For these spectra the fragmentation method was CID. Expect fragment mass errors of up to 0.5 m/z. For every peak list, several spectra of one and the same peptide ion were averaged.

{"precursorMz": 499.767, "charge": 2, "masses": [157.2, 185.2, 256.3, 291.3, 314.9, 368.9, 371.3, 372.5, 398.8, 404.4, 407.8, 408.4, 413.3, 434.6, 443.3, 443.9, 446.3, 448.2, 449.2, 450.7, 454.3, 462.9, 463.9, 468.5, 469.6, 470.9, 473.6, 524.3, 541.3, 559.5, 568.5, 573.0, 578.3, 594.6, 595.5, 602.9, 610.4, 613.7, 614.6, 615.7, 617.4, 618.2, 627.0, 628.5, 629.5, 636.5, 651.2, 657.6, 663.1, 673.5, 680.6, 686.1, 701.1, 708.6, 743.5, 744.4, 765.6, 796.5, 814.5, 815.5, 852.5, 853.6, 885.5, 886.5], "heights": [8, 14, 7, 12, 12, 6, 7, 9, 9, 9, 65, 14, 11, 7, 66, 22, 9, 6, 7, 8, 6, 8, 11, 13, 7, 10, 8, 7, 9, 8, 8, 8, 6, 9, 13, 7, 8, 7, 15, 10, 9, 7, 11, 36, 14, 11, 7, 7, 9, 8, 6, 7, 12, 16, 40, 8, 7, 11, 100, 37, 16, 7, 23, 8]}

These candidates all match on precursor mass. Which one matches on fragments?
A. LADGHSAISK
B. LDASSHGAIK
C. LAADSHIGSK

Option C.

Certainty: very high
Marked peaks:
291.3: y3+ +GSK
404.4: y4+ +I
541.3: y5+ +H
628.5: y6+ +S
314.9: y6++
743.5: y7+ +D
372.5: y7++
814.5: y8+ +A
407.8: y8++
885.5: y9+ +A
443.3: y9++
185.2: b2+ +LA
256.3: b3+ +A
371.3: b4+ +D
595.5: b6+ +SH
708.6: b7+ +I
765.6: b8+ +G
852.5: b9+ +S
610.4: y6-H2O+
796.5: y8-H2O+
157.2: a2+
629.5: y6+ 13C
744.4: y7+ 13C
815.5: y8+ 13C
853.6: b9+ 13C
886.5: y9+ 13C